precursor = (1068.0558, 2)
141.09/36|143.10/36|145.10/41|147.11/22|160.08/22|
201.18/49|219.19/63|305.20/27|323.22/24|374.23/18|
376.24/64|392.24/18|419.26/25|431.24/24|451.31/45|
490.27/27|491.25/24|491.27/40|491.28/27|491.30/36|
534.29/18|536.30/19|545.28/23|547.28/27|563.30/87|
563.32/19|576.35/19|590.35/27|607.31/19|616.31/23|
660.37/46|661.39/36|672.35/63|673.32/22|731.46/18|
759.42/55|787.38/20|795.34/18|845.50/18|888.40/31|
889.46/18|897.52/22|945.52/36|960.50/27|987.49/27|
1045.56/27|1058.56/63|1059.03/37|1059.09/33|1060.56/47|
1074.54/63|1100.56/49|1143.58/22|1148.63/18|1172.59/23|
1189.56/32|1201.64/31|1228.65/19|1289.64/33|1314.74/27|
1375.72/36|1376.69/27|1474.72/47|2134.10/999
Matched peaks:
672.35,y8
787.38,y9
888.40,y10
987.49,y11
1100.56,y12
1474.72,y15
491.28,b2
590.35,b3
661.39,b4
1148.63,b8
Best candidate: [iTRAQ8plex]-ADVAC[Carbamidomethyl]LTIVTDGGSAGPAR (high, 90%)
PTMs: an iTRAQ 8-plex tag on the N-terminus and carbamidomethylation on C5
Chemical formula: C82[13C]7H151N26[15N]O31S
Calculated mass: 2134.0995 Da
Precursor mass error: -1.2 ppm
Intensity explained: 11%
Backbone bonds with an ion: 8 of 18
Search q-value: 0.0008
From protein: Peptidase A1 domain-containing protein (Ahy_A06g028668, A0A445CRD5)
Neutral mass: 2134.097 Da
Stretches of unproven order: A1-D2, C5-T7, G12-R19

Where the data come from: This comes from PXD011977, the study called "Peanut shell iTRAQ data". The biological source of the sample is Arachis hypogaea. Experimental condition: run type: fraction series; material: shell; extract: high-pH reversed-phase peptide fraction; itraq channels: mixed treatment conditions. Proteins were subjected to digestion with trypsin. For these measurements the instrument was TripleTOF 5600.